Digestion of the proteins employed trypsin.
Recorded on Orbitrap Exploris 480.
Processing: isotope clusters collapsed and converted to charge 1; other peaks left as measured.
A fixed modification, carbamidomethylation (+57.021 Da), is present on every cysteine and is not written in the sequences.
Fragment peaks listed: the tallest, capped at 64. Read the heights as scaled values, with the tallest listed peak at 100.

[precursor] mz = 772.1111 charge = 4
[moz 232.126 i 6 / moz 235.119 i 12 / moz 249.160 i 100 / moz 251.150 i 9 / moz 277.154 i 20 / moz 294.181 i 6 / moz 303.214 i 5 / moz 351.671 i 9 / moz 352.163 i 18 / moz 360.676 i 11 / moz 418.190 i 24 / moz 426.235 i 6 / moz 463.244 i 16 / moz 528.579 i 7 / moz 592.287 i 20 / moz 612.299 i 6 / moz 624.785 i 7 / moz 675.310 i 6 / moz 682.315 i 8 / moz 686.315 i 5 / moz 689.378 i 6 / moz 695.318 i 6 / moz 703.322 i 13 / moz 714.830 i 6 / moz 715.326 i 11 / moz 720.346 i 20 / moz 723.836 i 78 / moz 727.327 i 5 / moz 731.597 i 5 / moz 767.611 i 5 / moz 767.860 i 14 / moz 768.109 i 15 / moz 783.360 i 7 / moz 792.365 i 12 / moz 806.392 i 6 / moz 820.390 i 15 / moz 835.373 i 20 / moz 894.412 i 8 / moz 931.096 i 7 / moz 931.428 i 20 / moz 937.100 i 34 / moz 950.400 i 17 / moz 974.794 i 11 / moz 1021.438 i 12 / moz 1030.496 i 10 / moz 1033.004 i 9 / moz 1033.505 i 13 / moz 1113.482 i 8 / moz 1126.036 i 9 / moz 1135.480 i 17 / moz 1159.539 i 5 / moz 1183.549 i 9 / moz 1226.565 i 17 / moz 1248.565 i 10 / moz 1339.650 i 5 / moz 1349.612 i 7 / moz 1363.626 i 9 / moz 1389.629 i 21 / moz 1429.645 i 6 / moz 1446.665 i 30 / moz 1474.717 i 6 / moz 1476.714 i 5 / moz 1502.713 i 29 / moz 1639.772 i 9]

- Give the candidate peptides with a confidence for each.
  YLQQRPEDETELHPTLNADDQECKR
Assignment confidence: 0.99

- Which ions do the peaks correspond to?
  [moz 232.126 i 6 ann y3++ / moz 235.119 i 12 ann int. HP / moz 249.160 i 100 ann a2 / moz 251.150 i 9 ann int. LH / moz 277.154 i 20 ann b2 / moz 294.181 i 6 ann ? / moz 303.214 i 5 ann y2 / moz 351.671 i 9 ann y5-H2O++ / moz 352.163 i 18 ann y5-NH3++ / moz 360.676 i 11 ann y5++ / moz 418.190 i 24 ann y6++ / moz 426.235 i 6 ann int. PTLN / moz 463.244 i 16 ann y3 / moz 528.579 i 7 ann y13+++ / moz 592.287 i 20 ann y4 / moz 612.299 i 6 ann int. PTLNAD / moz 624.785 i 7 ann y10++ / moz 675.310 i 6 ann y11++ / moz 682.315 i 8 ann ? / moz 686.315 i 5 ann b11-H2O++ / moz 689.378 i 6 ann b5 / moz 695.318 i 6 ann b11++ / moz 703.322 i 13 ann y5-NH3 / moz 714.830 i 6 ann y12-H2O++ / moz 715.326 i 11 ann y12-NH3++ / moz 720.346 i 20 ann y5 / moz 723.836 i 78 ann y12++ / moz 727.327 i 5 ann ? / moz 731.597 i 5 ann ? / moz 767.611 i 5 ann precursor-H2O++++ / moz 767.860 i 14 ann precursor-NH3++++ / moz 768.109 i 15 ann precursor-NH3++++ isotope / moz 783.360 i 7 ann y13-H2O++ / moz 792.365 i 12 ann y13++ / moz 806.392 i 6 ann ? / moz 820.390 i 15 ann b13++ / moz 835.373 i 20 ann y6 / moz 894.412 i 8 ann y22+++ / moz 931.096 i 7 ann ? / moz 931.428 i 20 ann ? / moz 937.100 i 34 ann y23+++ / moz 950.400 i 17 ann y7 / moz 974.794 i 11 ann y24+++ / moz 1021.438 i 12 ann y8 / moz 1030.496 i 10 ann b8 / moz 1033.004 i 9 ann b17++ / moz 1033.505 i 13 ann b17++ isotope / moz 1113.482 i 8 ann ? / moz 1126.036 i 9 ann b19++ / moz 1135.480 i 17 ann y9 / moz 1159.539 i 5 ann b9 / moz 1183.549 i 9 ann b20++ / moz 1226.565 i 17 ann ? / moz 1248.565 i 10 ann y10 / moz 1339.650 i 5 ann ? / moz 1349.612 i 7 ann y11 / moz 1363.626 i 9 ann ? / moz 1389.629 i 21 ann b11 / moz 1429.645 i 6 ann y12-NH3 / moz 1446.665 i 30 ann y12 / moz 1474.717 i 6 ann a12 / moz 1476.714 i 5 ann ? / moz 1502.713 i 29 ann b12 / moz 1639.772 i 9 ann b13]

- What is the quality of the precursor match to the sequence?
  Expected m/z 772.1124; deviation -1.7 ppm.

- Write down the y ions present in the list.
  y2, y3, y4, y5, y6, y7, y8, y9, y10, y11, y12, y13, y22, y23 and y24.